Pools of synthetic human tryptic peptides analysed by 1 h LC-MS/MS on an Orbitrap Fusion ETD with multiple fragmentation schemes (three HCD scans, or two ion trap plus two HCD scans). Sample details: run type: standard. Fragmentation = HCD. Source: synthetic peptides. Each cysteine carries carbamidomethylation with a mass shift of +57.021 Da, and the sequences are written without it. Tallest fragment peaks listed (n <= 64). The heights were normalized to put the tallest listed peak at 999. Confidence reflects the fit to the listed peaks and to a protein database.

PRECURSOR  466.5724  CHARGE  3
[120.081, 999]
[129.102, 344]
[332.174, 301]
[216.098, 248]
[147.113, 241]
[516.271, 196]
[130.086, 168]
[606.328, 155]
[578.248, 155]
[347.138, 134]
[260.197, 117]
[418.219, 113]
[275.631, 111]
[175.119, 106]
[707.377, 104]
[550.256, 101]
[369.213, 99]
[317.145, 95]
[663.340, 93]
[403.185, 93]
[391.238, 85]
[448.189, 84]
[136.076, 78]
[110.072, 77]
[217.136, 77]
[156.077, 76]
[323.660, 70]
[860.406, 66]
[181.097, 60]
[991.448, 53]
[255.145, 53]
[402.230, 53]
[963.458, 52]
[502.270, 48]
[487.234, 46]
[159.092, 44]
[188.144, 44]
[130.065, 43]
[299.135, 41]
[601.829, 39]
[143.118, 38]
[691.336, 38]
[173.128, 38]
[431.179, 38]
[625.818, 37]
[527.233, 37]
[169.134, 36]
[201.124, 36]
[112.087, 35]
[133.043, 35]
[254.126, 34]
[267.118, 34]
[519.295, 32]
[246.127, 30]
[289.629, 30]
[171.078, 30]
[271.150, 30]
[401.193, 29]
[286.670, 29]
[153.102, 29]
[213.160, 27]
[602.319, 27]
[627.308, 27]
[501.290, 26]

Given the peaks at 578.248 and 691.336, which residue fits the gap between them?
The gap equals 113.088 and corresponds to leucine or isoleucine (L/I), which has a residue mass of 113.084.

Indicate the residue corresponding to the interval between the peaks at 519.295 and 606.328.
The observed gap, 87.033, agrees with the residue mass of serine (S), 87.032.

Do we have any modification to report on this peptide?
No, nothing to report.

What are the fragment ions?
147.11 y(1) +K
260.20 y(2) +I
391.24 y(3) +M
519.30 y(4) +Q
606.33 y(5) +S
707.38 y(6) +T
625.82 y(10)^2
418.22 b(3) +FNR
578.25 b(4) +C
289.63 b(4)^2
691.34 b(5) +I
129.10 y(1)-H2O
130.09 y(1)-NH3
502.27 y(4)-NH3
963.46 y(8)-NH3
401.19 b(3)-NH3
550.26 a(4)
663.34 a(5)
216.10 SQ internal
271.15 NR internal
299.14 TSQ-H2O internal
317.15 TSQ internal
347.14 SQM internal
431.18 NRC internal
448.19 TSQM internal
112.09 imm. R-NH3
120.08 imm. F
133.04 imm. C(cam)

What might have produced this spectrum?
FNRCITSQMIK
Reliability: 0.99

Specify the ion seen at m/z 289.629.
For m/z 289.629, the assignment is b(4)^2: the first 4 residues (FNRC), charge 2+.

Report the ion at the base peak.
The peak at m/z 120.081 belongs to imm. F, i.e. the immonium ion of phenylalanine.

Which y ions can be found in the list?
y1, y2, y3, y4, y5, y6 and y10.

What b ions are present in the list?
b3, b4 and b5.